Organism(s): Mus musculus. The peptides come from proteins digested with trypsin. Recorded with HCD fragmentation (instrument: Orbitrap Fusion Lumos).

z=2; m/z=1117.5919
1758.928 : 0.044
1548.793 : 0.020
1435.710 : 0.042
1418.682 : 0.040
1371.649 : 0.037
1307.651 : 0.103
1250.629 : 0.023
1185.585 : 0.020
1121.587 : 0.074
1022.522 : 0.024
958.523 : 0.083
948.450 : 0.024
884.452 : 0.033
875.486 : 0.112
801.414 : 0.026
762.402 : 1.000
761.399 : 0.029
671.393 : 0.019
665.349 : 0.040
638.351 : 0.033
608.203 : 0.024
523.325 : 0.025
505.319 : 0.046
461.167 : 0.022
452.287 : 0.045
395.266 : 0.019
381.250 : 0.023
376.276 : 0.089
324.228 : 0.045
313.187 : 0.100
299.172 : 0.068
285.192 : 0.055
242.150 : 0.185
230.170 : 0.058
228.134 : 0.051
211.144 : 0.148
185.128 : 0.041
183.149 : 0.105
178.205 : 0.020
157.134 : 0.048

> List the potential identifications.
  AIGAVPLIQGEYM[+15.9949]IPC[+57.0215]EK[+229.1629] 99%

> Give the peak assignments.
y1 376.276; y2 505.319; y3 665.349; y4 762.402; y5 875.486; y6 1022.522; y7 1185.585; y9 1371.649; b2 185.128; b3 242.150; b4 313.187; y6-CH4SO 958.523; y7-CH4SO 1121.587; y8-CH4SO 1250.629; y9-CH4SO 1307.651; y10-CH4SO 1435.710; y11-CH4SO 1548.793; y13-CH4SO 1758.928; a2 157.134; a4 285.192; internal-PL-CO 183.149; internal-PL 211.144; internal-GAV 228.134; internal-IQG 299.172; internal-PLI 324.228; internal-AVPL 381.250; internal-PLIQ 452.287; internal-PLIQGE 638.351; cleaved tag 230.170

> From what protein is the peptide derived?
Cathepsin D (Ctsd, P18242), residues 312 to 329; the same sequence is also encoded elsewhere (other genes: 1).

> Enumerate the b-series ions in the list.
b2, b3 and b4.

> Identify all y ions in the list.
y1, y2, y3, y4, y5, y6, y7 and y9.

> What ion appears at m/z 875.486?
Peak m/z 875.486 -> y5: the last 5 residues (IPCEK), charge 1+.